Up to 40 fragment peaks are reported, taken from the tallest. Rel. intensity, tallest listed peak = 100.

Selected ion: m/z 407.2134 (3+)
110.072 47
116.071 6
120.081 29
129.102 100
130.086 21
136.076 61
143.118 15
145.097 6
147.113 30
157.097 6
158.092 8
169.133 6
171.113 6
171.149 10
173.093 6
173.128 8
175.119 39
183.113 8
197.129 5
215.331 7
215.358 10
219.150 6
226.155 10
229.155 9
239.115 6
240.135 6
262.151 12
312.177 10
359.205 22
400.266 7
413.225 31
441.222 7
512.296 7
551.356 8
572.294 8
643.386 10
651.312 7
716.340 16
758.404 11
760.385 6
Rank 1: KEFVCTVTHR (high)
Modifications: none
Formula: C53H86N16O15S
Matched intensity: 28%
Protein match: Immunoglobulin heavy constant mu (Ighm, P01872)
Order not shown by the fragments: K1-T6
Annotation: 175.119 -> y1 | 312.177 -> y2 | 413.225 -> y3 | 512.296 -> y4 | 158.092 -> y1-NH3 | 240.135 -> b2-H2O | 110.072 -> immonium H | 120.081 -> immonium F

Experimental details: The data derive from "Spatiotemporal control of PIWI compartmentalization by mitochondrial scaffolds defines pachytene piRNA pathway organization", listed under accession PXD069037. This one is from Mus musculus. Protease for the digest: trypsin. The instrument used was Q Exactive. Peaks come from MaxQuant's processed lists, in which most multiply charged fragments are given as 1+.